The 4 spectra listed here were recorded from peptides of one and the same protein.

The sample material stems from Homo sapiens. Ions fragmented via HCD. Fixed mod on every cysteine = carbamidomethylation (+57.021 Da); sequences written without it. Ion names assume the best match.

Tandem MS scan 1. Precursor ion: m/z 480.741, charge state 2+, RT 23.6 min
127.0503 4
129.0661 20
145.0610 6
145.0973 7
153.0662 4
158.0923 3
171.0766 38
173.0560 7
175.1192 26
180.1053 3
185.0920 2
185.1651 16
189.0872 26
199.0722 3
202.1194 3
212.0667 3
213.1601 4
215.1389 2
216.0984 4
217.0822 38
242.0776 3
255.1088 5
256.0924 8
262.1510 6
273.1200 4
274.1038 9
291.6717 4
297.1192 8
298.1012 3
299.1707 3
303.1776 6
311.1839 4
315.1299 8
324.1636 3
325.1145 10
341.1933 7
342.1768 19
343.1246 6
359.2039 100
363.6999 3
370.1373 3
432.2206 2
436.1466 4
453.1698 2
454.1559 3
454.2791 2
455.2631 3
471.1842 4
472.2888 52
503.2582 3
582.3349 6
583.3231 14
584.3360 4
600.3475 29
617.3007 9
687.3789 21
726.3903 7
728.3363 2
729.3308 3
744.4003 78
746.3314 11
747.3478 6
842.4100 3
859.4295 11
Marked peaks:
175.1192: y_1
262.1510: y_2
359.2039: y_3
472.2888: y_4
600.3475: y_5
687.3789: y_6
744.4003: y_7
859.4295: y_8
217.0822: b_2
274.1038: b_3
158.0923: y_1-NH3
341.1933: y_3-H2O
342.1768: y_3-NH3
454.2791: y_4-H2O
455.2631: y_4-NH3
582.3349: y_5-H2O
583.3231: y_5-NH3
291.6717: y_5-H2O++
726.3903: y_7-H2O
363.6999: y_7-H2O++
199.0722: b_2-H2O
256.0924: b_3-H2O
343.1246: b_4-H2O
471.1842: b_5-H2O
189.0872: a_2
127.0503: internal GS-H2O
145.0610: internal GS
173.0560: internal DG
185.0920: internal PS
216.0984: internal SQ
255.1088: internal GSQ-H2O
273.1200: internal GSQ
Rank 1: TDGSQLPSR (confidence 99%)

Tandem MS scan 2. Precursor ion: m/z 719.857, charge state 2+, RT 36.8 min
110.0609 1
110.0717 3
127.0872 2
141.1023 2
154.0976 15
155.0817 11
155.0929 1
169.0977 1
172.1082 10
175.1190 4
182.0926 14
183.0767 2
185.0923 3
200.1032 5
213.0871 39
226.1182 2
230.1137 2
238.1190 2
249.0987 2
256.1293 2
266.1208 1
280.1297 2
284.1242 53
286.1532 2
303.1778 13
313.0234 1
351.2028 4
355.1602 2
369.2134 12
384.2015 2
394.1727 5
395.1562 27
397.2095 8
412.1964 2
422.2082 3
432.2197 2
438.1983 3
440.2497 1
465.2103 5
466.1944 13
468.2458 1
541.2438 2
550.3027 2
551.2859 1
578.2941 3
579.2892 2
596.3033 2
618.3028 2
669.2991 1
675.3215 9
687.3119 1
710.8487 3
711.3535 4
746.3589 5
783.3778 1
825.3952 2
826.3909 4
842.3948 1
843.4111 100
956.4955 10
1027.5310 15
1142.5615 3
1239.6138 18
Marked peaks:
175.1190: y_1
303.1778: y_2
432.2197: y_3
618.3028: y_4
675.3215: y_5
746.3589: y_6
843.4111: y_7
422.2082: y_7++
956.4955: y_8
1027.5310: y_9
1142.5615: y_10
1239.6138: y_11
200.1032: b_2
596.3033: b_6
286.1532: y_2-NH3
825.3952: y_7-H2O
826.3909: y_7-NH3
182.0926: b_2-H2O
183.0767: b_2-NH3
280.1297: b_3-NH3
394.1727: b_4-H2O
395.1562: b_4-NH3
465.2103: b_5-H2O
466.1944: b_5-NH3
578.2941: b_6-H2O
172.1082: a_2
710.8487: precursor-H2O++
141.1023: internal AP-CO
169.0977: internal AP
185.0923: internal PD-CO
213.0871: internal PD
226.1182: internal PAG
284.1242: internal APD
355.1602: internal APDA
397.2095: internal PDAL
412.1964: internal PAGW
541.2438: internal PAGWE
669.2991: internal PAGWEQ
711.3535: precursor-H2O++ iso1
Rank 1: QAPDALPAGWEQR (confidence 99%)

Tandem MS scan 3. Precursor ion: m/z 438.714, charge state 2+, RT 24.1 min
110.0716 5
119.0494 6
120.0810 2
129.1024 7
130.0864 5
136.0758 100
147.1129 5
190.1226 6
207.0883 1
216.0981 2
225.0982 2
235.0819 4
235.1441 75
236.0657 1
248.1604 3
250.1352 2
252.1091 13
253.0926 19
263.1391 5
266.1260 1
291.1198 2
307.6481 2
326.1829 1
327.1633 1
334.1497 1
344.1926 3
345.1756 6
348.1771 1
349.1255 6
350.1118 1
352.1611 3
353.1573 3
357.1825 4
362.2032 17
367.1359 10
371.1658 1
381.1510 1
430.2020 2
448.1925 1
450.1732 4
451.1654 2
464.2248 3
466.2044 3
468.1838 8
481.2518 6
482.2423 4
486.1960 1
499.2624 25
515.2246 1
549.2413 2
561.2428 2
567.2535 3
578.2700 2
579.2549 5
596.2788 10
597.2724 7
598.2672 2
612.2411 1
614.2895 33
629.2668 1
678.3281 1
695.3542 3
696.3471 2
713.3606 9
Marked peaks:
147.1129: y_1
248.1604: y_2
362.2032: y_3
499.2624: y_4
250.1352: y_4++
614.2895: y_5
307.6481: y_5++
713.3606: y_6
357.1825: y_6++
263.1391: b_2
515.2246: b_4
629.2668: b_5
129.1024: y_1-H2O
130.0864: y_1-NH3
344.1926: y_3-H2O
345.1756: y_3-NH3
481.2518: y_4-H2O
596.2788: y_5-H2O
348.1771: y_6-H2O++
612.2411: b_5-NH3
235.1441: a_2
430.2020: precursor-NH3++
216.0981: internal NT
225.0982: internal DH-CO
252.1091: internal HN
253.0926: internal DH
352.1611: internal VDH
353.1573: internal HNT
367.1359: internal DHN
466.2044: internal VDHN
468.1838: internal DHNT
110.0716: Imm-H
136.0758: Imm-Y
Rank 1: YVDHNTK (confidence 99%)

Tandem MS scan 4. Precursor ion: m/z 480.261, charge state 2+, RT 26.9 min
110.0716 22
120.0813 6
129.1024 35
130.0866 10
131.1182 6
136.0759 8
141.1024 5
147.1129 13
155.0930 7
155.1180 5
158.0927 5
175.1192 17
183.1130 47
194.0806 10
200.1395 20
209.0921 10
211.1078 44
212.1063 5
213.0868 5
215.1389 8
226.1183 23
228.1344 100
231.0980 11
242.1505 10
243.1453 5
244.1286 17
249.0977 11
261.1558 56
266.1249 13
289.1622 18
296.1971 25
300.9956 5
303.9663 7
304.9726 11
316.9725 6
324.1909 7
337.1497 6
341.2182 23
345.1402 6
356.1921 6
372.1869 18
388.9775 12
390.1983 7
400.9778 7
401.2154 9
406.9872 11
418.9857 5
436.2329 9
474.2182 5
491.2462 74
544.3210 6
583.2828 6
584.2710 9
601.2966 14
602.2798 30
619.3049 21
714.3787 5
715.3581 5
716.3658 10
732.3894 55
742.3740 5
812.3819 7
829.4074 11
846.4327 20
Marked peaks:
147.1129: y_1
261.1558: y_2
390.1983: y_3
491.2462: y_4
619.3049: y_5
732.3894: y_6
846.4327: y_7
228.1344: b_2
341.2182: b_3
129.1024: y_1-H2O
130.0866: y_1-NH3
243.1453: y_2-H2O
244.1286: y_2-NH3
372.1869: y_3-H2O
474.2182: y_4-NH3
601.2966: y_5-H2O
602.2798: y_5-NH3
714.3787: y_6-H2O
715.3581: y_6-NH3
829.4074: y_7-NH3
211.1078: b_2-NH3
324.1909: b_3-NH3
200.1395: a_2
213.0868: internal TE-H2O
231.0980: internal TE
242.1505: internal LQ
345.1402: internal TEN
356.1921: internal NLQ
Rank 1: LNLQTENK (confidence 99%)

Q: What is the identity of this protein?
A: NEDD4-like E3 ubiquitin-protein ligase WWP2 (WWP2, O00308).

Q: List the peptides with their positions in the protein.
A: LNLQTENK (121-128), TDGSQLPSR (158-166), QAPDALPAGWEQR (297-309), YVDHNTK (318-324).

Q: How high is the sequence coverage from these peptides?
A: Covered: 37 of 870 residues = 4%.